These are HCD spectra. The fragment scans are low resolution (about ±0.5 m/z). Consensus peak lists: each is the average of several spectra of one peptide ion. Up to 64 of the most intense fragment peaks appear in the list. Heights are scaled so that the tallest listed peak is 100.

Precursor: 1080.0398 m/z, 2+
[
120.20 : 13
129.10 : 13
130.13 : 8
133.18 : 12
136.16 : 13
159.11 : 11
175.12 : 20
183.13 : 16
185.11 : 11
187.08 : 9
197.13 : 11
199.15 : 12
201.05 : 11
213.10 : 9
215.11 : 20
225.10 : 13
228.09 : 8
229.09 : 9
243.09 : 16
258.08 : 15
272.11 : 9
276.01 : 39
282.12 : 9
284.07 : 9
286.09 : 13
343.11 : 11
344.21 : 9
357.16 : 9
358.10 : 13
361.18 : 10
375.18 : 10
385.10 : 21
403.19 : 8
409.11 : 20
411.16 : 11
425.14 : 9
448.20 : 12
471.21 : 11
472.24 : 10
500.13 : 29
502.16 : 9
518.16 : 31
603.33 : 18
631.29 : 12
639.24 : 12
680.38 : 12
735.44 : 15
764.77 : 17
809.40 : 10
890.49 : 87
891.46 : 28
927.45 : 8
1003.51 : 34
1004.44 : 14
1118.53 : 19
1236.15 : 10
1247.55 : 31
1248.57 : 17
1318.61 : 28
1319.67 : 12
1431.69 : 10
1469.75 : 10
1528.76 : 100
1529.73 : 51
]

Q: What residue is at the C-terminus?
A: R (arginine).

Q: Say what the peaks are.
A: 175.12 = y1, 215.11 = a2, 225.10 = b2-18, 243.09 = b2, 361.18 = y3, 375.18 = a3, 385.10 = b3-18, 403.19 = b3, 448.20 = y4, 500.13 = b4-18, 502.16 = y9^2+, 518.16 = b4, 603.33 = a5, 631.29 = b5, 680.38 = y6, 890.49 = y8, 891.46 = y8 iso1, 1003.51 = y9, 1004.44 = y9 iso1, 1118.53 = y10, 1247.55 = y11, 1248.57 = y11 iso1, 1318.61 = y12, 1319.67 = y12 iso1, 1431.69 = y13, 1528.76 = y14, 1529.73 = y14 iso1

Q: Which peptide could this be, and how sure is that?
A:
#1 ELC[Carbamidomethyl]DLPLAEDIPITMSSVR (confidence 0.99)

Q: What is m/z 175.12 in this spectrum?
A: That's y1 at m/z 175.12, in other words the last residue (R), charge 1+.

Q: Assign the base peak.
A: Ion: y14. m/z: 1528.76. Corresponds to the last 14 residues (PLAEDIPITMSSVR), charge 1+.

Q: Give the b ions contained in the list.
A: b2, b3, b4 and b5.